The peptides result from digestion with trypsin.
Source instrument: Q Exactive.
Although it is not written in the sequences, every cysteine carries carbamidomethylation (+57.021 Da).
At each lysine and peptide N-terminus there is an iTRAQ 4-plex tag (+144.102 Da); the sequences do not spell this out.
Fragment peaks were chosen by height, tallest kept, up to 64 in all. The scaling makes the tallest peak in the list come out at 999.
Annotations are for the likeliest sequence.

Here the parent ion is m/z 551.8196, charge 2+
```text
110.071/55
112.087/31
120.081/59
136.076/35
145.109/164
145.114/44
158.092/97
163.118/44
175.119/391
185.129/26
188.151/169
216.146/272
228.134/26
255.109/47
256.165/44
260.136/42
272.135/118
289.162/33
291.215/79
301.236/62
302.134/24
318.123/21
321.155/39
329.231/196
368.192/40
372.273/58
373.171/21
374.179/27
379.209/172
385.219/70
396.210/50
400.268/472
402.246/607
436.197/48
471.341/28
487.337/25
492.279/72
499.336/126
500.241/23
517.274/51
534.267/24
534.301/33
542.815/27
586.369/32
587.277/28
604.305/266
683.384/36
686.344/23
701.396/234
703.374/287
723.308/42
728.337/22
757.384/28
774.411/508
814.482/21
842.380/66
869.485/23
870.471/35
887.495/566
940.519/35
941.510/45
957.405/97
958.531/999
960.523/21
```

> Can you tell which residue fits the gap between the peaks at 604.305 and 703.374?
Here the gap is 99.069, a match for valine (V) with its residue mass of 99.068.

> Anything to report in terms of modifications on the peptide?
No, nothing to report.

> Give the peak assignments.
175.12 is y1, 289.16 is y2, 402.25 is y3, 517.27 is y4, 604.31 is y5, 703.37 is y6, 774.41 is y7, 887.50 is y8, 216.15 is b1, 329.23 is b2, 400.27 is b3, 499.34 is b4, 586.37 is b5, 701.40 is b6, 814.48 is b7, 158.09 is y1-NH3, 272.14 is y2-NH3, 385.22 is y3-NH3, 587.28 is y5-NH3, 686.34 is y6-NH3, 757.38 is y7-NH3, 869.49 is y8-H2O, 870.47 is y8-NH3, 683.38 is b6-H2O, 188.15 is a1, 301.24 is a2, 372.27 is a3, 471.34 is a4, 542.82 is prec-H2O(2+), 185.13 is internal LA, 228.13 is internal LN, 302.13 is internal VSD, 373.17 is internal AVSD, 112.09 is imm. R-NH3, 145.11 is whole tag

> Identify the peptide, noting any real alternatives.
ALAVSDLNR
Match confidence: 0.99

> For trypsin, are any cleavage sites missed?
None.

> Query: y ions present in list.
y1, y2, y3, y4, y5, y6, y7 and y8.